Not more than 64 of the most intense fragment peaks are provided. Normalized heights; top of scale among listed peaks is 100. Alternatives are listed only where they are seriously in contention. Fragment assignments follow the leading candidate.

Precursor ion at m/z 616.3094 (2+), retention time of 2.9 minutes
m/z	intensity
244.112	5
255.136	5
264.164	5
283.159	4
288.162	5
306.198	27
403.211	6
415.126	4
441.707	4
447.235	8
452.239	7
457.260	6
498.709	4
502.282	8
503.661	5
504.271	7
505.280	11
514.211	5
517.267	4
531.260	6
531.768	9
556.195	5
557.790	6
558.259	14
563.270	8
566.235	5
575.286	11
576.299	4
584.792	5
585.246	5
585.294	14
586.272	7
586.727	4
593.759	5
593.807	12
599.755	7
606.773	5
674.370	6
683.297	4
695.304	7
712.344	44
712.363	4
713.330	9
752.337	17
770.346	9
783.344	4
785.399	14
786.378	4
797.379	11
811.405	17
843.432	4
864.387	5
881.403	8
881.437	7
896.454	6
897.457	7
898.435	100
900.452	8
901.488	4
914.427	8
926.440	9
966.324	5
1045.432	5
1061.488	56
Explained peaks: 575.29 y5 | 712.34 y6 | 811.41 y7 | 898.44 y8 | 1061.49 y9 | 531.26 y9 2+ | 785.40 b6 | 914.43 b7 | 558.26 y5-NH3 | 695.30 y6-NH3 | 881.40 y8-NH3
Possible sequences:
#1 (+57.02)-LYSVHQEGNK	0.85
Calculated monoisotopic mass: 1230.5993 Da
Precursor error: +4.0 ppm
Observed mass: 1230.604 Da

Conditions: The sample was taken from Mus musculus. Experimental condition: method: nanoLC-MS/MS, timsTOF Pro. enzyme=trypsin.